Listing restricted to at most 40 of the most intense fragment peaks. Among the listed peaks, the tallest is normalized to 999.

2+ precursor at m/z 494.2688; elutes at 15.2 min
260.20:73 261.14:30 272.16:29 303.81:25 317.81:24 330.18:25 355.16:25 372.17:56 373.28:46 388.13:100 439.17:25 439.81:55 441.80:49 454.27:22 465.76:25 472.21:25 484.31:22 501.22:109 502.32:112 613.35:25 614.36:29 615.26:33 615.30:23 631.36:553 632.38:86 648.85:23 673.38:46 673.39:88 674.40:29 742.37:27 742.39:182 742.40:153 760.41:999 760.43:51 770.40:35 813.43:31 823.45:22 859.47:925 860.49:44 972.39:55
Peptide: GAVEEEILK (confidence 0.99)
Measured neutral mass: 986.523 Da
Peaks accounted for: y2 (260.20), y3 (373.28), EEE internal (388.13), y8^2+ (465.76), y4-H2O (484.31), EEEI internal (501.22), y4 (502.32), y5-H2O (613.35), b6 (615.26), y5 (631.36), y6-H2O (742.40), y6 (760.41), y7 (859.47)

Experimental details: The material is from Caulobacter vibrioides. Sample conditions: material: whole cells (total protein fraction). The enzyme used for digestion was trypsin. What were the spectra measured on? timsTOF Pro.